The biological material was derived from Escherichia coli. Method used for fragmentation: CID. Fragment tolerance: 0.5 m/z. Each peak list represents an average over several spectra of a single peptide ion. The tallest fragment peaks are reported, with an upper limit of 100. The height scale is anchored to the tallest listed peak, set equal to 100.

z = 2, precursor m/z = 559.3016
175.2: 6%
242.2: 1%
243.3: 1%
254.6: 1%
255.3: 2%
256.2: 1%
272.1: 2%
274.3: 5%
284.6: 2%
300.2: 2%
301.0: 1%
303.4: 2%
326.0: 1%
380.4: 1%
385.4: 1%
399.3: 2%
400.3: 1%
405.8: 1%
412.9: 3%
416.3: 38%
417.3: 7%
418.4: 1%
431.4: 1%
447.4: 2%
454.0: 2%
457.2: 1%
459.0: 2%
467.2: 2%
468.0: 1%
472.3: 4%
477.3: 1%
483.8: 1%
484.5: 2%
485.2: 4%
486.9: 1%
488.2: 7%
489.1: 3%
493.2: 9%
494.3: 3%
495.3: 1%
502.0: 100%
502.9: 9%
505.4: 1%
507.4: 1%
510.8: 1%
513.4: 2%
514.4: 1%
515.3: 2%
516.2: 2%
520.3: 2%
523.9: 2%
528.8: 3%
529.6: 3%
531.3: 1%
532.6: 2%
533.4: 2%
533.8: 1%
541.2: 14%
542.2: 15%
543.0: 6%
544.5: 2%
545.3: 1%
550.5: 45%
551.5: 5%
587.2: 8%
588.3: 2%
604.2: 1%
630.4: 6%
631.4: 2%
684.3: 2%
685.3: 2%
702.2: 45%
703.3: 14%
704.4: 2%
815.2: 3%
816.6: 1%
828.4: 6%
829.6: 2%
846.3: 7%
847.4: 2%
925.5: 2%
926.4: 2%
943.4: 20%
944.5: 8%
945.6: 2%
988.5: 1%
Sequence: DRSEVDLKR, firm, 99%
Chemical formula: C45H80N16O17
Bonds covered: 6 of 8
Protein: UPF0325 protein YaeH (yaeH, P62768)
Residues: 90-98
Taxon: Escherichia coli
Stretches of unproven order: S3-E4, L7-K8
Ions assigned: 175.2 [y1], 272.1 [b2], 416.3 [y3], 417.3 [y3 M+1], 488.2 [b4], 489.1 [b4 M+1], 493.2 [y8-H2O++ or y8-NH3++], 502.0 [y8++], 550.5 [prec-H2O++], 587.2 [b5], 588.3 [b5 M+1], 630.4 [y5], 631.4 [y5 M+1], 685.3 [b6-NH3], 702.2 [b6], 703.3 [b6 M+1], 828.4 [y7-H2O], 829.6 [y7-H2O M+1], 943.4 [b8], 944.5 [b8 M+1]